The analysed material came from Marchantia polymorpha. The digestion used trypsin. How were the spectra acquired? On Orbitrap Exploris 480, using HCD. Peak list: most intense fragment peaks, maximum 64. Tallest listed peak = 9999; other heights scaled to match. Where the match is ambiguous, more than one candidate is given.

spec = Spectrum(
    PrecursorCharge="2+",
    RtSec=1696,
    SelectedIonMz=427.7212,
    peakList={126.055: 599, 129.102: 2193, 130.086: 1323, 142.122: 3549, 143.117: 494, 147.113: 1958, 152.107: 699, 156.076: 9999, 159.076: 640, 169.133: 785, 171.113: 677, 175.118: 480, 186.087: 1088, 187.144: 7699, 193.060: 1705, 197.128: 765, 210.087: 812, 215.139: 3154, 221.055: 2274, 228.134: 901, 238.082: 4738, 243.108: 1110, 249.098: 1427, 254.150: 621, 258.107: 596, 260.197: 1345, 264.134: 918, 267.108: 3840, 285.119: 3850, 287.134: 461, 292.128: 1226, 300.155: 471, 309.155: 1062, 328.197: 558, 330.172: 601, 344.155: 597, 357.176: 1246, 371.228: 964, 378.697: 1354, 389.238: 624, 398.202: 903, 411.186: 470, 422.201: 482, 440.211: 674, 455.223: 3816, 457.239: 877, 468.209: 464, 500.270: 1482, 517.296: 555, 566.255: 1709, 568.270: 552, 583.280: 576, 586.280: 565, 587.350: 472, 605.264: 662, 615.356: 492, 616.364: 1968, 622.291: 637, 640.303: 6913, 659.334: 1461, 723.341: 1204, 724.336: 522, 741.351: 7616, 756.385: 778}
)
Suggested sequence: ITGQGLEH, probability 0.99
Mods: none | Monoisotopic mass: 853.4294 Da | Specificity: one end was not made by the enzyme
Peak labels:
y1 156.076
a2 187.144
y7 741.351
y6 640.303
y2 285.119
y2-18 267.108
y4 455.223
b2 215.139
y5-17 566.255
y7-18 723.341
internal-GQG 243.108
internal-GQ 186.087
y3 398.202
b5 457.239
b2-18 197.128
internal-GL 171.113
b5-17 440.211
internal-TG 159.076
y6-18 622.291
b3-18 254.150
internal-TGQG 344.155
y5 583.280
internal-GL-28 143.117
internal-GLE 300.155
internal-TGQ 287.134